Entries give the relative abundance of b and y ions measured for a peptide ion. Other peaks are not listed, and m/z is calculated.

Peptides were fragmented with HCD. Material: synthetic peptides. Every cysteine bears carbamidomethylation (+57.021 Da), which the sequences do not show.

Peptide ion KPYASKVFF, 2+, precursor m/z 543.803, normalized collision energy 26
  166.0863 20 y1
  226.1550 26 b2
  313.1547 77 y2
  387.7291 6 b7++
  389.2183 8 b3
  412.2231 7 y3
  460.2554 7 b4
  461.2633 94 b8++
  479.7553 85 y8++
  540.3181 2 y4
  547.2875 16 b5
  627.3501 11 y5
  675.3824 23 b6
  698.3872 17 y6
  774.4509 67 b7
  861.4505 31 y7
  921.5193 9 b8
  958.5033 100 y8

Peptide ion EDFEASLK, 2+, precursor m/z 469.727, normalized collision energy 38
  147.1128 85 y1
  245.0768 14 b2
  260.1969 49 y2
  347.2289 65 y3
  347.6921 2 y6++
  392.1452 8 b3
  418.2660 100 y4
  547.3086 62 y5
  694.3770 26 y6
  809.4039 6 y7

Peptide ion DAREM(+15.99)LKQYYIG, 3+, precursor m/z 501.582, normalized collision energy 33
  187.0713 7 b2
  189.1234 48 y2
  310.1288 2 b5++
  343.1725 9 b3
  430.7184 6 b7++
  472.2150 4 b4
  494.7477 37 b8++
  576.2793 100 b9++
  619.2504 13 b5
  657.8110 16 b10++
  714.3530 1 b11++
  732.3345 34 b6
  860.4294 14 b7
  988.4880 4 b8
  1151.5514 2 b9

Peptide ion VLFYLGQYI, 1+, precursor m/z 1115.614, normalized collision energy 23
  213.1598 3 b2
  295.1652 6 y2
  360.2282 11 b3
  423.2238 5 y3
  480.2453 4 y4
  523.2915 41 b4
  593.3293 28 y5
  636.3755 51 b5
  693.3970 21 b6
  756.3926 29 y6
  821.4556 76 b7
  903.4611 18 y7
  984.5189 100 b8

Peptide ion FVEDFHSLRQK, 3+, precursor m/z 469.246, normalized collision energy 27
  247.1441 10 b2
  384.7274 7 y6++
  431.2725 2 y3
  458.2616 17 y7++
  515.7751 10 y8++
  544.3566 3 y4
  566.2827 2 b9++
  580.2964 100 y9++
  629.8306 44 y10++
  631.3886 13 y5
  768.4475 4 y6

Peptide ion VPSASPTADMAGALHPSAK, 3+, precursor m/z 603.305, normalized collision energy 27
  147.1128 26 y1
  197.1284 29 b2
  284.1605 6 b3
  390.7218 34 y8++
  402.2347 54 y4
  426.2403 20 y9++
  442.2296 20 b5
  491.7606 9 y10++
  539.2824 31 b6
  652.3777 26 y6
  683.8428 83 y14++
  703.8403 17 b15++
  723.4148 20 y7
  727.3588 69 y15++
  752.3666 26 b16++
  762.8774 31 y16++
  780.4363 91 y8
  806.3934 100 y17++
  826.3941 74 b9
  851.4734 43 y9
  854.9198 40 y18++
  957.4346 29 b10
  1097.5408 9 y11

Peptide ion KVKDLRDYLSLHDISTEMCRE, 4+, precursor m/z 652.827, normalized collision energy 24
  148.0604 12 y1
  471.2926 35 b4
  490.2805 12 b12+++
  528.6229 65 b13+++
  566.3176 41 b14+++
  595.2327 12 y4
  595.3282 24 b15+++
  666.3877 12 b11++
  713.3384 100 y17+++
  724.2753 12 y5
  792.4307 6 b13++
  794.3790 12 y19+++
  825.3229 12 y6
  827.4018 12 y20+++
  912.3550 29 y7

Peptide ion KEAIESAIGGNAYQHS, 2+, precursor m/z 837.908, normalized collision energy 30
  243.1088 100 y2
  258.1448 24 b2
  329.1819 28 b3
  371.1674 21 y3
  442.2660 27 b4
  534.2307 23 y4
  571.3086 36 b5
  605.2678 14 y5
  658.3406 15 b6
  719.3107 6 y6
  729.3777 34 b7
  776.3322 19 y7
  785.3864 25 b15++
  833.3536 81 y8
  842.4618 40 b8
  899.4833 8 b9
  946.4377 43 y9
  956.5048 5 b10
  1017.4749 25 y10
  1070.5476 10 b11
  1104.5068 39 y11
  1141.5848 16 b12
  1233.5494 38 y12
  1304.6481 12 b13
  1346.6335 8 y13
  1417.6707 10 y14
  1432.7067 18 b14

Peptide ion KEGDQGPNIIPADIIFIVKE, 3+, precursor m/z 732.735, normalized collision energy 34
  148.0604 9 y1
  258.1448 3 b2
  276.1554 47 y2
  315.1663 1 b3
  356.6667 4 b7++
  375.2238 18 y3
  413.6881 36 b8++
  430.1932 10 b4
  470.2302 85 b9++
  488.3079 13 y4
  526.7722 2 b10++
  558.2518 10 b5
  572.8342 44 y10++
  615.2733 19 b6
  629.3763 12 y11++
  635.3763 25 y5
  668.3306 5 b13++
  712.3260 1 b7
  724.8726 3 b14++
  748.4603 12 y6
  826.3690 92 b8
  861.5444 5 y7
  939.4531 100 b9
  976.5714 9 y8
  1034.5516 2 y19++
  1047.6085 6 y9
  1052.5371 30 b10
  1144.6613 73 y10

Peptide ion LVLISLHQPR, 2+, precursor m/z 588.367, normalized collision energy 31
  175.1190 3 y1
  213.1598 62 b2
  272.1717 16 y2
  325.6903 3 y5++
  326.2438 40 b3
  369.2063 16 y6++
  400.2303 15 y3
  425.7483 18 y7++
  439.3279 2 b4
  482.2903 54 y8++
  526.3599 3 b5
  531.8246 13 y9++
  537.2892 33 y4
  650.3733 18 y5
  737.4053 100 y6
  776.5029 3 b7
  850.4894 53 y7
  904.5615 4 b8
  963.5734 63 y8
  1062.6418 3 y9